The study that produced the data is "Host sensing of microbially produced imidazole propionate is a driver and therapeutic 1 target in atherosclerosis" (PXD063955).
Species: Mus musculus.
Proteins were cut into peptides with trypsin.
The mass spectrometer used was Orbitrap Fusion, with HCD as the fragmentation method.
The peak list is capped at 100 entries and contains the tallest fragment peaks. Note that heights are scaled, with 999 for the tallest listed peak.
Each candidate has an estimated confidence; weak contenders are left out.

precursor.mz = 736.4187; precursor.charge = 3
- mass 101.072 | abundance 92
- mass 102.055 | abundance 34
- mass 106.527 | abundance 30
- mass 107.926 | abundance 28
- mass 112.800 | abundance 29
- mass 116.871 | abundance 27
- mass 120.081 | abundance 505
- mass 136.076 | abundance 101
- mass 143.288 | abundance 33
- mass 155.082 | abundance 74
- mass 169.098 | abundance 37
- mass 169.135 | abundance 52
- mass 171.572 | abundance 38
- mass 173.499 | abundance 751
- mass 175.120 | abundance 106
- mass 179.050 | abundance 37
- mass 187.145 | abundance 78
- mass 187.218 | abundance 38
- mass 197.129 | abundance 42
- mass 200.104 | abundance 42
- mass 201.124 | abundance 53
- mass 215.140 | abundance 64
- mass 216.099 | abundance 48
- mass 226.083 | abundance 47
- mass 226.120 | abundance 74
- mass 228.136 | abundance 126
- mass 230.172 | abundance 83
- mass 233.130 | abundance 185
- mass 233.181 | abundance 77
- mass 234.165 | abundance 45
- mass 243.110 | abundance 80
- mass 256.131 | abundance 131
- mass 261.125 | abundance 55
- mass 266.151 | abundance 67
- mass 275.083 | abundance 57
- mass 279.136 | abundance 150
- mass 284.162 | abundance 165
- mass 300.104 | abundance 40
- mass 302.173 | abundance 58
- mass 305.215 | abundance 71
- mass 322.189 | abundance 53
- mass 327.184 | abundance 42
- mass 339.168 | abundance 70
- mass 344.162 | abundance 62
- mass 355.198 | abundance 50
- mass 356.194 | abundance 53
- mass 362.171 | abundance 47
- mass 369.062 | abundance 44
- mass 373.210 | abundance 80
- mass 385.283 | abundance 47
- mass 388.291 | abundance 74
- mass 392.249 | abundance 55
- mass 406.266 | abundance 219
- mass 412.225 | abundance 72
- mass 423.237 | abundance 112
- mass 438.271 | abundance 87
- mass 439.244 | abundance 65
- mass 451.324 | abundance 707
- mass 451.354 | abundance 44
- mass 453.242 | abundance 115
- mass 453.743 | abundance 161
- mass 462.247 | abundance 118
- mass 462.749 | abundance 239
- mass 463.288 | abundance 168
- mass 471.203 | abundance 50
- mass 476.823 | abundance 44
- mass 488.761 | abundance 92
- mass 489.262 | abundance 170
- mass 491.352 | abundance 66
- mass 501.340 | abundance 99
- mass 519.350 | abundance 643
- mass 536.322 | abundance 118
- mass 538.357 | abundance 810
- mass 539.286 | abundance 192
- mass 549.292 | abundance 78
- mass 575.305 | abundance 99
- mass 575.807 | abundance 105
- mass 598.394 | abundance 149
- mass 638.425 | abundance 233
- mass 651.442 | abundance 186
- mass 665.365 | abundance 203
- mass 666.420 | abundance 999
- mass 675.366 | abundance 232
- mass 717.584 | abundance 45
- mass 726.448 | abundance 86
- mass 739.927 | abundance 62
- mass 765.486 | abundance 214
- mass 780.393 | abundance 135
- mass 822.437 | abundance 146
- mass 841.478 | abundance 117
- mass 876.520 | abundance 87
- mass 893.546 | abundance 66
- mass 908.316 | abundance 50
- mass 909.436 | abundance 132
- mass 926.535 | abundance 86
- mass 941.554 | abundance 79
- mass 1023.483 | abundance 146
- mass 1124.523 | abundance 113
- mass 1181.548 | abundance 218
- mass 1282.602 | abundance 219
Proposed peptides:
1) ISTLAQLNC(cam)TLVQNLSK(tmtpro) (prob. 98%)
Modifications: carbamidomethylation on C9 and a TMTpro tag on K17
Chemical formula: C89[13C]7H168N24[15N]2O30S
Monoisotopic mass: 2206.2316 Da
Error: +1.2 ppm
Intensity explained: 22%
Taxon: Mus musculus
Observed mass: 2206.234 Da
Ion assignments: immonium Q at 101.072 | b_2 at 201.124 | b_3-H2O at 284.162 | b_3 at 302.173 | whole tag at 305.215 | int. QLN at 356.194 | int. STLA at 373.210 | y_5-H2O^2+ at 438.271 | y_1 at 451.324 | y_2 at 538.357 | y_3 at 651.442 | y_4 at 765.486 | b_8 at 841.478 | y_5-NH3 at 876.520 | y_5 at 893.546